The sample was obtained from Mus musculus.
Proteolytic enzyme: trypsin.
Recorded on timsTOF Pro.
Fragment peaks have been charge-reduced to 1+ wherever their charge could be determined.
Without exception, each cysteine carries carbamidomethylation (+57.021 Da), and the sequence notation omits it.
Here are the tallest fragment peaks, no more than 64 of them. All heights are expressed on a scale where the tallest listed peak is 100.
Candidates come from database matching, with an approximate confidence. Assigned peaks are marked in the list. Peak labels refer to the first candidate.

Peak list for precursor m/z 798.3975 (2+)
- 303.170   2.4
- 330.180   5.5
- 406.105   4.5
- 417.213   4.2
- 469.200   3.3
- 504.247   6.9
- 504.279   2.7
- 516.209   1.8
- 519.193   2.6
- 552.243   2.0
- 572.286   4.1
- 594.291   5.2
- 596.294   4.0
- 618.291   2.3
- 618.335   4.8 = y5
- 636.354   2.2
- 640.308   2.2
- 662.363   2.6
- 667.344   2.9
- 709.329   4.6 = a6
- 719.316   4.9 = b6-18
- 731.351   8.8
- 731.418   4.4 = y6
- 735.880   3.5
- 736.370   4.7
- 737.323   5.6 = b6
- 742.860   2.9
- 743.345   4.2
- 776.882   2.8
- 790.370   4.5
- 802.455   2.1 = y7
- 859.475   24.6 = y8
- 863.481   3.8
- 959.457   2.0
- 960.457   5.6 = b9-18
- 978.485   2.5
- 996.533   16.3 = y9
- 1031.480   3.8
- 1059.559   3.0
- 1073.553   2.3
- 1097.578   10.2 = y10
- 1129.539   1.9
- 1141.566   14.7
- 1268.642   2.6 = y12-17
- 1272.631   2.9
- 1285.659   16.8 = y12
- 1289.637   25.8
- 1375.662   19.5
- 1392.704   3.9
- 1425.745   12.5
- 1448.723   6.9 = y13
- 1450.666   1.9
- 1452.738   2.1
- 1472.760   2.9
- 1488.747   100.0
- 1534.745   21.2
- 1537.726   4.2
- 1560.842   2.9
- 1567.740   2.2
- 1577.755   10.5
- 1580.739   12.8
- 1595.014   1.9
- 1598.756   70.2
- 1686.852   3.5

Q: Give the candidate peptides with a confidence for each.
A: FYSTTHGALLSGWR [0.99]

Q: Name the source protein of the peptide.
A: Peroxisomal N(1)-acetyl-spermine/spermidine oxidase (Paox, Q8C0L6), residues 471 to 484.

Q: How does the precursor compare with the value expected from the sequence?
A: Taking 798.4019 as the calculated m/z, the error equals -5.5 ppm.

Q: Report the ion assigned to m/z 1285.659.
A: m/z 1285.659 is identified as y12, representing the last 12 residues (STTHGALLSGWR), charge 1+.

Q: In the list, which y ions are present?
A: y5, y6, y7, y8, y9, y10, y12 and y13.